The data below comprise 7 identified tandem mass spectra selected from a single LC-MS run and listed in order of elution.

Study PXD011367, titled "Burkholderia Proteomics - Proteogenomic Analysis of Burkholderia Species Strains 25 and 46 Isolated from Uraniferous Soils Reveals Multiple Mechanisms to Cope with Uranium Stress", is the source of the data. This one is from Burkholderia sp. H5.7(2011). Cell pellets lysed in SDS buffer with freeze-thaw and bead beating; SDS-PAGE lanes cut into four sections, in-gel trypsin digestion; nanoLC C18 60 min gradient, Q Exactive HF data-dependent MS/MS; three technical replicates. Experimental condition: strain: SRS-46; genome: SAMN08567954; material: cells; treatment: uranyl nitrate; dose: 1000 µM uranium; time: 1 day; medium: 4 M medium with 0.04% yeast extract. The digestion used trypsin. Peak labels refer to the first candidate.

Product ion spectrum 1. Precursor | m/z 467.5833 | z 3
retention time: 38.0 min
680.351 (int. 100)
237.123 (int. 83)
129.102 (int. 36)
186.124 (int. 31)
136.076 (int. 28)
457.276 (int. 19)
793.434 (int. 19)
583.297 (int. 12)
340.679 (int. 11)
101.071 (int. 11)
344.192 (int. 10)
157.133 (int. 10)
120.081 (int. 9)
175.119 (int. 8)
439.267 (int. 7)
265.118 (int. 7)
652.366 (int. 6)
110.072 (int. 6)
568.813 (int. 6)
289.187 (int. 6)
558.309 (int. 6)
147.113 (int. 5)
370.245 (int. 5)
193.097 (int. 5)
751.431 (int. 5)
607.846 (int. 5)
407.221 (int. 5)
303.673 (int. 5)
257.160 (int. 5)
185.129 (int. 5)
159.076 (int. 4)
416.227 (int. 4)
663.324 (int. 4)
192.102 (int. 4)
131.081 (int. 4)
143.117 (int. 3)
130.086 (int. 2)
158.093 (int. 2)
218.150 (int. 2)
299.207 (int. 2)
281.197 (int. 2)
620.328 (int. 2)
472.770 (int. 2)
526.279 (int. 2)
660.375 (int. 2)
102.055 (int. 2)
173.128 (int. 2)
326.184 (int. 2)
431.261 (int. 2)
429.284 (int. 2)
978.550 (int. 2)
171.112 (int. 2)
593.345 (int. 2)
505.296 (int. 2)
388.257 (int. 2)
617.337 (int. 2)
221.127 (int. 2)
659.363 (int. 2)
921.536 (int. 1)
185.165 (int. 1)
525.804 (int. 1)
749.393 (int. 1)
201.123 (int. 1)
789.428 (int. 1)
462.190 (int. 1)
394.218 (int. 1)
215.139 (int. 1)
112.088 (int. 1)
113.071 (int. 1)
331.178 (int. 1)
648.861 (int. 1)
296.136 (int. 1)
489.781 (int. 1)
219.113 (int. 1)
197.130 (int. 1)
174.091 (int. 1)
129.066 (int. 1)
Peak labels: int. AG-CO at 101.071; imm(R-NH3) at 112.088; imm(F) at 120.081; int. AG at 129.066; int. SA-CO at 131.081; imm(Y) at 136.076; y1-NH3+ at 158.093; int. SA at 159.076; y1+ at 175.119; int. GK at 186.124; a2+ at 237.123; int. AGK at 257.160; b2+ at 265.118; int. GKI at 299.207; y6++ at 340.679; int. SAGK at 344.192; int. AGKI at 370.245; y9++ at 489.781; y4+ at 526.279; y11++ at 568.813; y5+ at 583.297; y6-NH3+ at 663.324; y6+ at 680.351; y7+ at 793.434; y8+ at 921.536; y9+ at 978.550
Peptide call: TYSAGKIPGGFFR
ID confidence: 0.99
Mods: none; Intensity explained: 66%; Measured neutral mass: 1399.728 Da

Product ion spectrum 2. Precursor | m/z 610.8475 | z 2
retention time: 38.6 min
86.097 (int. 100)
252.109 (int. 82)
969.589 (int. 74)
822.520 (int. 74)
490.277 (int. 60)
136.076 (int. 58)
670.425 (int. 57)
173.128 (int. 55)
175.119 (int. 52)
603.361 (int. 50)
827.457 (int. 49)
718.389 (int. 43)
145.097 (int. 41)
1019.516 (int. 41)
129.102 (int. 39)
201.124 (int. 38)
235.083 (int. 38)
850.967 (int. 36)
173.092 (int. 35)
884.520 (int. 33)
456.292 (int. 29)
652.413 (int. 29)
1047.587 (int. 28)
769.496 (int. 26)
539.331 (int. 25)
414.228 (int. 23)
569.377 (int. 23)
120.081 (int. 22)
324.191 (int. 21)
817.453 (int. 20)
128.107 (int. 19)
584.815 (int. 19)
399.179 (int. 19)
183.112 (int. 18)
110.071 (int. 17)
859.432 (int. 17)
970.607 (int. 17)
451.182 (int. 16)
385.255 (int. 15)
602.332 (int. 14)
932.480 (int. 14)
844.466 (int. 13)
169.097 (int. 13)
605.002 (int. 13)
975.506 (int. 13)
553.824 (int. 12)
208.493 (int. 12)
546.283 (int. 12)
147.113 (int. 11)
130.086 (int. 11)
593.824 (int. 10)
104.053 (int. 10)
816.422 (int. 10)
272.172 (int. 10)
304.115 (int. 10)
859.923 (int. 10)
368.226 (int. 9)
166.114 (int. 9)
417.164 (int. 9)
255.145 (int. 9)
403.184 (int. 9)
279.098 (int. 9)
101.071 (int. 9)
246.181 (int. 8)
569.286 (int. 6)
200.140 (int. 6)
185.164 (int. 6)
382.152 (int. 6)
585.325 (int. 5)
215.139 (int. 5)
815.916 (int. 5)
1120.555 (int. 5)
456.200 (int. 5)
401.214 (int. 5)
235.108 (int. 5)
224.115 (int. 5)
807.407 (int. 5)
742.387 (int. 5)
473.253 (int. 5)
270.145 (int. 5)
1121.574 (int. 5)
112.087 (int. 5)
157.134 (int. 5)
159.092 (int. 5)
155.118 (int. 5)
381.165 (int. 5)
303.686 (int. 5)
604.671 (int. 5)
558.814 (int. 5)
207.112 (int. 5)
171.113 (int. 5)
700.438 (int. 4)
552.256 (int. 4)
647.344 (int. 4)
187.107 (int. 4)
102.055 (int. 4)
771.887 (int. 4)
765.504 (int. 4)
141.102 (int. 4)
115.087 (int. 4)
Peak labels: imm(L/I) at 86.097; imm(H) at 110.071; imm(R-NH3) at 112.087; imm(F) at 120.081; y1+ at 175.119; a2+ at 224.115; b2-NH3+ at 235.083; b2+ at 252.109; y2-NH3+ at 255.145; y2+ at 272.172; y3-NH3+ at 368.226; b3-H2O+ at 381.165; b3-NH3+ at 382.152; y3+ at 385.255; b3+ at 399.179; b4+ at 456.200; y5+ at 539.331; b5-NH3+ at 552.256; y10++ at 553.824; b5+ at 569.286; p-NH3++ at 602.332; y6+ at 652.413; y7+ at 765.504; y8+ at 822.520; y9+ at 969.589
Peptide call: NHFGIIGPIPR
ID confidence: 0.99
Mods: none; Intensity explained: 34%; Measured neutral mass: 1219.680 Da
Likely also present: VTSDVDIPAFR/2 at m/z 610.32, with b2+ at 201.124; b4+ at 403.184; y4+ at 490.277; y5+ at 603.361; y6+ at 718.389; y7+ at 817.453; y8+ at 932.480; y9+ at 1019.516

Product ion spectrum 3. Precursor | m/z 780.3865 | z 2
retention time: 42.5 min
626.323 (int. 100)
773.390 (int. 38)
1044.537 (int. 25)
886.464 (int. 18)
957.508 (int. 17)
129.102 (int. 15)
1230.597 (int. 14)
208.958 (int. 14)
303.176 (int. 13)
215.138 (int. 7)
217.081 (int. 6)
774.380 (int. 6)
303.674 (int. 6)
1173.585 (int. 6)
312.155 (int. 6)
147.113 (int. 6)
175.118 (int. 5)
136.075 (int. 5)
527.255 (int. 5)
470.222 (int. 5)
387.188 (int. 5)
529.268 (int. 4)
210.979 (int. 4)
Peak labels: y1+ at 175.118; int. TL at 215.138; b2+ at 217.081; y2+ at 303.176; b3-H2O+ at 312.155; b4+ at 387.188; y4+ at 529.268; y5+ at 626.323; y6+ at 773.390; y7+ at 886.464; y8+ at 957.508; y9+ at 1044.537; y10+ at 1173.585; y11+ at 1230.597
Peptide call: DTLGESALFPPEQR
ID confidence: 0.99
Mods: none; Intensity explained: 80%; Measured neutral mass: 1558.758 Da

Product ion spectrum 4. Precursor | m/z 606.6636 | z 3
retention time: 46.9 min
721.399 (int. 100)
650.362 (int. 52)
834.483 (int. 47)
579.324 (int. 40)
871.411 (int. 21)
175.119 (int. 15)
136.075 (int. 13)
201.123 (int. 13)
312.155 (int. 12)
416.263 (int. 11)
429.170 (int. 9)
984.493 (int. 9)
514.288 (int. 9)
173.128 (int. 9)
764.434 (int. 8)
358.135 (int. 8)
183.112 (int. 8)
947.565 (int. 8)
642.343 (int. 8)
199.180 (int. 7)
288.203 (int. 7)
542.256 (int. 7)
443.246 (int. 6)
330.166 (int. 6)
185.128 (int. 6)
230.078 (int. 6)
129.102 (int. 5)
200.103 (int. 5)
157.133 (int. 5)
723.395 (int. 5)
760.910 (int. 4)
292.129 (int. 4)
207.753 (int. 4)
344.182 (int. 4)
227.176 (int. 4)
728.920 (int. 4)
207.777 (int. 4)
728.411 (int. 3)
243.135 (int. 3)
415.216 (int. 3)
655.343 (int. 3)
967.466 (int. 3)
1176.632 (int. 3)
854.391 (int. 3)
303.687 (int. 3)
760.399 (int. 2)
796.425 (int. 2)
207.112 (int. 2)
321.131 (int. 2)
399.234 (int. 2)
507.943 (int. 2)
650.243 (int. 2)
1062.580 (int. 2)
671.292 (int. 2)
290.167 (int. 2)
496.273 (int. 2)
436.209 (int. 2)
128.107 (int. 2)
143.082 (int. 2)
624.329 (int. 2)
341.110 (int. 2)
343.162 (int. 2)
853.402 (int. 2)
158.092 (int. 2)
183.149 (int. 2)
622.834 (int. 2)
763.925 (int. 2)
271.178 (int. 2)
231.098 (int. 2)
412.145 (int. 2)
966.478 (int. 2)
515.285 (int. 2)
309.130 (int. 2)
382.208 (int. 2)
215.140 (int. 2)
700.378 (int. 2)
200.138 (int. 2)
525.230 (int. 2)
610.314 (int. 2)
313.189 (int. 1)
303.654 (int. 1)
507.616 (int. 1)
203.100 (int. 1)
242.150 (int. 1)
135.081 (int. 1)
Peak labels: imm(Y) at 136.075; int. AA at 143.082; int. LA-CO at 157.133; y1-NH3+ at 158.092; a2+ at 173.128; y1+ at 175.119; b2-H2O+ at 183.112; int. LA at 185.128; int. LL-CO at 199.180; int. AQ at 200.103; b2+ at 201.123; int. TE-CO at 203.100; int. EL-CO at 215.140; int. LL at 227.176; int. ND at 230.078; int. TE at 231.098; int. QL at 242.150; int. EL at 243.135; y2-NH3+ at 271.178; y2+ at 288.203; y4++ at 290.167; int. YQ at 292.129; b3-H2O+ at 312.155; int. LAQ at 313.189; b3+ at 330.166; int. NDL at 343.162; int. TEL at 344.182; int. QND at 358.135; y3-NH3+ at 399.234; int. TELA at 415.216; y3+ at 416.263; int. AQND at 429.170; b4+ at 443.246; b5-H2O+ at 496.273; b5+ at 514.288; y4+ at 579.324; b6-H2O+ at 624.329; b6+ at 642.343; y5+ at 650.362; y6+ at 721.399; y7+ at 834.483; b8-H2O+ at 853.402; b8-NH3+ at 854.391; b8+ at 871.411; y8+ at 947.565; b9-H2O+ at 966.478; b9-NH3+ at 967.466; b9+ at 984.493; y9+ at 1062.580; y10+ at 1176.632
Peptide call: VTELAQNDLLAAYQLR
ID confidence: 0.99
Mods: none; Intensity explained: 84%; Measured neutral mass: 1816.969 Da

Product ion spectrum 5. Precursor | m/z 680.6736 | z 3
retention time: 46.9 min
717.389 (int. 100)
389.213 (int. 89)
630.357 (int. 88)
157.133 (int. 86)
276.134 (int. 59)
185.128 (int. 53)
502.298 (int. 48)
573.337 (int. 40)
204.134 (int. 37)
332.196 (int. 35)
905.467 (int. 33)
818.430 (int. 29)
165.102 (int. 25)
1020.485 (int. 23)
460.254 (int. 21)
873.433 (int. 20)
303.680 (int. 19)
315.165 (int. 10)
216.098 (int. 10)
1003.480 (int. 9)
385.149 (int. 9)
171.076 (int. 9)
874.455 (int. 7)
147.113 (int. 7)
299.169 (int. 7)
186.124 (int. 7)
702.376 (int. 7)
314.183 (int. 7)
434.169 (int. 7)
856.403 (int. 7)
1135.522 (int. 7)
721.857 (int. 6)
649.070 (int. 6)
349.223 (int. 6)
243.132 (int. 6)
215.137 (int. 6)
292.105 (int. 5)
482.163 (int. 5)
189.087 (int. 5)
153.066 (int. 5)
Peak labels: y1+ at 147.113; a2+ at 157.133; int. ST-H2O at 171.076; b2+ at 185.128; y2-H2O+ at 186.124; int. ST at 189.087; y2+ at 204.134; int. LE-CO at 215.137; int. SGA at 216.098; int. LE at 243.132; int. FQ at 276.134; int. LGQ at 299.169; b3-H2O+ at 314.183; y3-NH3+ at 315.165; b3+ at 332.196; y4+ at 389.213; int. NGFD at 434.169; b4+ at 460.254; y5+ at 502.298; b5+ at 573.337; y7+ at 630.357; b6+ at 702.376; y8+ at 717.389; y9+ at 818.430; b8-NH3+ at 856.403; b8+ at 873.433; y10+ at 905.467; b9-NH3+ at 1003.480; y11+ at 1020.485; b10+ at 1135.522
Peptide call: AIFQLENGFDSTSGALGQGK
ID confidence: 0.99
Mods: none; Intensity explained: 90%; Measured neutral mass: 2038.999 Da

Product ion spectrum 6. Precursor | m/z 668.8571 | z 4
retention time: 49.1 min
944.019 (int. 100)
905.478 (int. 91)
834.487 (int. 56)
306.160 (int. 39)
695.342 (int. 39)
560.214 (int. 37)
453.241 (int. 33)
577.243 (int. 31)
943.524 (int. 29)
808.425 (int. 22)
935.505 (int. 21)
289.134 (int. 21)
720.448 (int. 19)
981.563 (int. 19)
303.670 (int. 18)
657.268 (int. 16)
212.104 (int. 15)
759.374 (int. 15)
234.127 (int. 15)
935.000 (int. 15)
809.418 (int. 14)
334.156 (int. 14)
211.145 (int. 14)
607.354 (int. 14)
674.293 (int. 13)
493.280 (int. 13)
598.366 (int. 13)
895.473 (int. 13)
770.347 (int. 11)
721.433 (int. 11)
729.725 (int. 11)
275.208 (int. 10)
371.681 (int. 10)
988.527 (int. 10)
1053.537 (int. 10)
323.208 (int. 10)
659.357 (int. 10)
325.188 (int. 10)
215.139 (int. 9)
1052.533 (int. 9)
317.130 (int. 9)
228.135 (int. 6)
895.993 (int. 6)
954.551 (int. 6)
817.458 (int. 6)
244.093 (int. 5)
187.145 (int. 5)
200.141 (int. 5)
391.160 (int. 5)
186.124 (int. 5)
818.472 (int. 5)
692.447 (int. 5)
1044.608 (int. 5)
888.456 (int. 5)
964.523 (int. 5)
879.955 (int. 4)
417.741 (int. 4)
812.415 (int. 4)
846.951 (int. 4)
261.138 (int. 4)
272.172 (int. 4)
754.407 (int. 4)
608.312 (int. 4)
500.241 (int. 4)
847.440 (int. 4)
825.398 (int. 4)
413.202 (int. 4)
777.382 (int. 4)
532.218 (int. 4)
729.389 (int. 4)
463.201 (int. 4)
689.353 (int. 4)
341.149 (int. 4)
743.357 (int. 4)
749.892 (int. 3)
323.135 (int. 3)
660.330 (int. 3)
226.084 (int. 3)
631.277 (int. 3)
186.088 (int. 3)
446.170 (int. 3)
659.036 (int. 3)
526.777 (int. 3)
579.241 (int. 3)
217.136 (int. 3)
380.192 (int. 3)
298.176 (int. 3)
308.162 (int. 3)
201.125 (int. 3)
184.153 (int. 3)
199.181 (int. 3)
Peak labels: int. KG at 186.124; int. LN-CO at 200.141; int. LS at 201.125; int. PI at 211.145; int. NP at 212.104; int. EN-H2O at 226.084; int. LN at 228.135; int. EN at 244.093; y2+ at 275.208; int. PLS at 298.176; a2+ at 306.160; int. ENP-H2O at 323.135; int. PPK at 323.208; int. NPI at 325.188; b2+ at 334.156; int. ENP at 341.149; int. FEN at 391.160; int. PLSD at 413.202; y8++ at 453.241; b3+ at 463.201; y4+ at 493.280; y9++ at 526.777; b4-NH3+ at 560.214; b4+ at 577.243; int. PPKGLN at 607.354; y5+ at 608.312; int. PLSDSM at 631.277; b5-NH3+ at 657.268; b5+ at 674.293; y6+ at 695.342; b6-NH3+ at 770.347; y7+ at 808.425; y8-NH3+ at 888.456; y8+ at 905.478; y17-NH3++ at 935.000; y17-NH3++ isotope at 935.505; y17++ at 943.524; y9+ at 1052.533; y9+ isotope at 1053.537
Peptide call: WFENPIPPKGLNLNFPLSDSMKK
ID confidence: 0.99
Mods: none; Intensity explained: 53%; Measured neutral mass: 2671.399 Da

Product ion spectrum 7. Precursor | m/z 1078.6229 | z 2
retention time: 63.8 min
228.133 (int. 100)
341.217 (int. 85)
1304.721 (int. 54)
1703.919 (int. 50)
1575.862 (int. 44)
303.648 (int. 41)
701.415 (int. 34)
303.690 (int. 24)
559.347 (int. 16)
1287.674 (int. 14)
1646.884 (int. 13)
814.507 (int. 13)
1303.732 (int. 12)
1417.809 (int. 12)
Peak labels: b2+ at 228.133; b3+ at 341.217; y5+ at 559.347; y7+ at 701.415; y8+ at 814.507; y12+ at 1303.732
Peptide call: VQLLGAGTIFNEVIAAADLLK
ID confidence: 0.90
Mods: none; Intensity explained: 51%; Measured neutral mass: 2155.231 Da